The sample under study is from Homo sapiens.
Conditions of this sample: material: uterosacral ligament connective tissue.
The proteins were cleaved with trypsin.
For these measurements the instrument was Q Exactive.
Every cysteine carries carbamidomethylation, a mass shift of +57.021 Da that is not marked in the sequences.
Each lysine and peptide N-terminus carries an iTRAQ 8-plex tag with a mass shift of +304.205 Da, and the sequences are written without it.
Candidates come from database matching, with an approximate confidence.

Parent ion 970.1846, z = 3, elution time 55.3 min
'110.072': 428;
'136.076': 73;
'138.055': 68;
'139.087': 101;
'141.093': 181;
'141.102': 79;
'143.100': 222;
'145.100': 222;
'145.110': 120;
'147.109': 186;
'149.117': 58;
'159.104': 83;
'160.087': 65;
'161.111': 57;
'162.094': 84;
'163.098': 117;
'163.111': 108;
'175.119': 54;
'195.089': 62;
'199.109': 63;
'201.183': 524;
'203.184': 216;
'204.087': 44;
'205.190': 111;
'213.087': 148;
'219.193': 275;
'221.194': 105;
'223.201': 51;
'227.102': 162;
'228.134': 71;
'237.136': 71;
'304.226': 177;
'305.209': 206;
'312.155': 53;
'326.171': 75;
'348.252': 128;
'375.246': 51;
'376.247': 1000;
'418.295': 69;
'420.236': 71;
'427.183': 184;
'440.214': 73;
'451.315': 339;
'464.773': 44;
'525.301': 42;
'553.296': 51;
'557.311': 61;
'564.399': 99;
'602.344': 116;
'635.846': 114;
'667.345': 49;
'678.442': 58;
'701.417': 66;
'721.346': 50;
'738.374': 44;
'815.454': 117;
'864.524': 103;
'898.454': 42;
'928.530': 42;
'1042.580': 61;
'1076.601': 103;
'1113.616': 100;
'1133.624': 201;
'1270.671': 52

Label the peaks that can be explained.
* 451.315 = y1
* 564.399 = y2
* 678.442 = y3
* 864.524 = y4
* 1076.601 = y6
* 1133.624 = y7
* 1270.671 = y8
* 635.846 = y8 2+
* 898.454 = y13 2+
* 376.247 = b1
* 602.344 = b3
* 701.417 = b4
* 815.454 = b5
* 928.530 = b6
* 1042.580 = b7
* 1113.616 = b8
* 348.252 = a1
* 312.155 = int. PDV
* 326.171 = int. PEV
* 427.183 = int. PDVD
* 440.214 = int. PEVN
* 553.296 = int. PEVNL
* 110.072 = H immonium
* 305.209 = intact tag

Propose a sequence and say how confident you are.
APEVNLNAPDVDVHGPDWNLK
Estimated confidence: very high

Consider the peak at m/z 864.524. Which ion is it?
m/z 864.524 is identified as y4, representing the last 4 residues (WNLK), charge 1+.